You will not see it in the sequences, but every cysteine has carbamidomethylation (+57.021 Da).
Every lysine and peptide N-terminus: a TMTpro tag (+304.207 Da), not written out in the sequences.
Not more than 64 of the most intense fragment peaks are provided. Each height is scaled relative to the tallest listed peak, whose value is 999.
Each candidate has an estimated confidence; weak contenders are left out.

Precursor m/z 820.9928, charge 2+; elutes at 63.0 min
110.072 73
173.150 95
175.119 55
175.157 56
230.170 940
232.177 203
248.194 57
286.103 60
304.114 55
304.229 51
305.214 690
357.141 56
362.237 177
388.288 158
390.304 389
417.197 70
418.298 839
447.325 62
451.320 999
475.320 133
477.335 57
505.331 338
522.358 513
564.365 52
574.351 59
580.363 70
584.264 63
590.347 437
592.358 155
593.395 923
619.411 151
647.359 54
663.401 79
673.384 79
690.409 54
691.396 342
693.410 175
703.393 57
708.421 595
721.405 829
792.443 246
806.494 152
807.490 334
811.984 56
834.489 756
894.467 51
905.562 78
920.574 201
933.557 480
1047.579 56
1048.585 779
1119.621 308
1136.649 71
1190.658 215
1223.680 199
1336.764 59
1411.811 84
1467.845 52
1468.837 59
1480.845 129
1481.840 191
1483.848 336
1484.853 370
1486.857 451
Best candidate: LSSELVDAAK
Conf.: 0.99
Bond coverage: 9 of 9; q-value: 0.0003
Identified fragments:
110.072 73 unknown
173.150 95 unknown
175.119 55 unknown
175.157 56 unknown
230.170 940 unknown
232.177 203 unknown
248.194 57 unknown
286.103 60 internal-SSE-H2O
304.114 55 internal-SSE
304.229 51 unknown
305.214 690 intact tag
357.141 56 unknown
362.237 177 unknown
388.288 158 unknown
390.304 389 a(1)+
417.197 70 internal-SSEL
418.298 839 b(1)+
447.325 62 unknown
451.320 999 y(1)+
475.320 133 unknown
477.335 57 a(2)+
505.331 338 b(2)+
522.358 513 y(2)+
564.365 52 a(3)+
574.351 59 b(3)-H2O+
580.363 70 unknown
584.264 63 unknown
590.347 437 unknown
592.358 155 b(3)+
593.395 923 y(3)+
619.411 151 unknown
647.359 54 unknown
663.401 79 unknown
673.384 79 unknown
690.409 54 y(4)-H2O+
691.396 342 y(4)-NH3+
693.410 175 a(4)+
703.393 57 b(4)-H2O+
708.421 595 y(4)+
721.405 829 b(4)+
792.443 246 unknown
806.494 152 a(5)+
807.490 334 y(5)+
811.984 56 prec-H2O++
834.489 756 b(5)+
894.467 51 unknown
905.562 78 a(6)+
920.574 201 y(6)+
933.557 480 b(6)+
1047.579 56 unknown
1048.585 779 b(7)+
1119.621 308 b(8)+
1136.649 71 y(8)+
1190.658 215 b(9)+
1223.680 199 y(9)+
1336.764 59 unknown
1411.811 84 unknown
1467.845 52 unknown
1468.837 59 unknown
1480.845 129 unknown
1481.840 191 unknown
1483.848 336 unknown
1484.853 370 unknown
1486.857 451 unknown

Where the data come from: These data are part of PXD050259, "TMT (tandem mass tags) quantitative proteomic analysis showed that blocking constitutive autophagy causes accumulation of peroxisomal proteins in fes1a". The biological material was derived from Arabidopsis thaliana. The sample: material: seedlings; medium: MS solid medium. The proteins had been digested by trypsin. Fragmentation: HCD; instrument: Q Exactive HF.